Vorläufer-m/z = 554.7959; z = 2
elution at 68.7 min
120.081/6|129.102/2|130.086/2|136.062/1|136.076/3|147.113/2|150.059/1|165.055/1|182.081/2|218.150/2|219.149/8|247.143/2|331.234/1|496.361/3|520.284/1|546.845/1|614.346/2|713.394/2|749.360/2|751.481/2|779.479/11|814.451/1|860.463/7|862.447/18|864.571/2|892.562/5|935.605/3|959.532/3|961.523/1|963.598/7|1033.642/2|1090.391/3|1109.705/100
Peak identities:
y1	150.059
y6	749.360
y7	862.447
y8	961.523
b2	247.143
b7	860.463
b8	959.532
a2	219.149
imm F	120.081
Putative peptide: FVLQRSEVM (high, 99%)
Chemical formula: C49H81N13O14S
Error: +2.3 ppm
Explained intensity: 23%
Bonds covered: 5 of 8
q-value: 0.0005
Protein match: Fibronectin type III domain-containing protein 3B (FNDC3B, Q53EP0)
Location: 1148-1156
Order taken from the database: Q4-E7
Another precursor seems to contribute: RLLLPGELAK (2+, m/z 555.36): y1 147.113, y2 218.150, y3 331.234, b4 496.361, b7 779.479, b8 892.562, b9 963.598

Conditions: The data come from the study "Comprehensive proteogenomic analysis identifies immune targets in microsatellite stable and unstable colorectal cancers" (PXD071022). Source species: Homo sapiens. HLA class I immunopeptidomics of primary colorectal tumours was combined with matched RNA-seq. The aim was to find tumour-associated and aberrantly expressed tumour-specific antigens, and to test whether microsatellite-stable tumours are antigen poor compared with microsatellite-unstable ones. Each tumour gave one immunoprecipitation, injected twice. Experimental condition: material: primary tumor tissue (colon); clinical group: colorectal adenocarcinoma; extract: HLA class I peptides (W6/32 immunoprecipitation). Protease digestion: not performed. Spectra were acquired on Orbitrap Ascend.